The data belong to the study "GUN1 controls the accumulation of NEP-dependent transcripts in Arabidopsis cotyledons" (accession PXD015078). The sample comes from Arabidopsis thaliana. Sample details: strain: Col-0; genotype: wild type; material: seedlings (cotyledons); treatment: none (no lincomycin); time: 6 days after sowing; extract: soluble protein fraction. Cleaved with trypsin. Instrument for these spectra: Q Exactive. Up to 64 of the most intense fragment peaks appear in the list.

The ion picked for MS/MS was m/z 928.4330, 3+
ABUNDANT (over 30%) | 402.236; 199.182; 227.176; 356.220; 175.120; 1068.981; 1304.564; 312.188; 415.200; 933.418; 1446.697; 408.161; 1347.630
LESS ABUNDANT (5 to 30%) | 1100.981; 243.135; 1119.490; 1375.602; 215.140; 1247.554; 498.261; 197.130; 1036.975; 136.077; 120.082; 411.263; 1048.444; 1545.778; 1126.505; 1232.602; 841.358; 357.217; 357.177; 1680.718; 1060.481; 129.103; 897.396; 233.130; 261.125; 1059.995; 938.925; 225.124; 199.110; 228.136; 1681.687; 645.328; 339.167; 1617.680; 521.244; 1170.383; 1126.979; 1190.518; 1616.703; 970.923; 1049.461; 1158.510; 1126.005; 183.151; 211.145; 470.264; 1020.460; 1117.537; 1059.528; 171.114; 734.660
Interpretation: IIEINPYM(ox)LGTM(ox)AGGAADC(cam)QFWHR (99%)
Elemental formula: C122H183N33O36S3; Matched intensity: 62%; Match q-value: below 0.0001; Stretches of unproven order: I4-N5, P6-Y7, G10-M12, C19-Q20, W22-H23
Ion assignments:
175.120: y1
498.261: y3
645.328: y4
933.418: y6
1048.444: y7
1119.490: y8
1190.518: y9
1247.554: y10
1304.564: y11
1375.602: y12
1680.718: y15
897.396: y16++
970.923: y17++
1100.981: y19++
227.176: b2
356.220: b3
1616.703: y15-CH4SO
938.925: y17-CH4SO++
1068.981: y19-CH4SO++
199.182: a2
171.114: internal LG
215.140: internal IE-CO
225.124: internal IE-H2O
228.136: internal IN
233.130: internal PY-CO
243.135: internal IE
261.125: internal PY
339.167: internal EIN-H2O
357.177: internal EIN
408.161: internal PYM(ox)
470.264: internal IEIN
521.244: internal PYM(ox)L
120.082: imm F
136.077: imm Y